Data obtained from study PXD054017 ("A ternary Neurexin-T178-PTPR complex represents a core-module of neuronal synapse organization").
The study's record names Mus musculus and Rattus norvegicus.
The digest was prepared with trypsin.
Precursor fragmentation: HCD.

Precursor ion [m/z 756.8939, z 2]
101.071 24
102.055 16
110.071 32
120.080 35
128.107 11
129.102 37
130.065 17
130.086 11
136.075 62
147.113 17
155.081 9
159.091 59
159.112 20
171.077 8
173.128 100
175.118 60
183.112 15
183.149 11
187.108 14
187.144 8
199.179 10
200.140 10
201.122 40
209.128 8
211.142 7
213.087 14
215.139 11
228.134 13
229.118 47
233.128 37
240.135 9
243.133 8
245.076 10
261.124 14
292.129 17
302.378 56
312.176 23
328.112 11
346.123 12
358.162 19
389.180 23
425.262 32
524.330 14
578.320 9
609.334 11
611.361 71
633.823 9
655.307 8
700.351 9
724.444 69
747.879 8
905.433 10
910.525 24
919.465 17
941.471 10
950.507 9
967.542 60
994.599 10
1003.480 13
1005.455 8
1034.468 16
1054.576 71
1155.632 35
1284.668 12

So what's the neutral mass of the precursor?
1511.773 Da, the result of (m/z minus 1.00728) times 2.

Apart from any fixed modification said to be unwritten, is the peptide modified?
No, none.

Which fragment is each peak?
102.055 (Imm-E), 110.071 (Imm-H), 159.091 (Imm-W), 159.112 (SV-CO internal), 175.118 (y1), 187.108 (SV internal), 201.122 (a2), 229.118 (b2), 245.076 (DE internal), 312.176 (y2), 328.112 (DET-H2O internal), 346.123 (DET internal), 358.162 (b3), 425.262 (y3), 524.330 (y4), 578.320 (y10++), 611.361 (y5), 700.351 (y12++), 724.444 (y6), 910.525 (y7), 967.542 (y8), 1054.576 (y9), 1155.632 (y10), 1284.668 (y11)

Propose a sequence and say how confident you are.
LDETSGWLSVLHR (confident, 99%)

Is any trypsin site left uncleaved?
No.

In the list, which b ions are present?
b2 and b3.

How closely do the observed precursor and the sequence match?
Computed m/z 756.8939, giving 0.0 ppm error.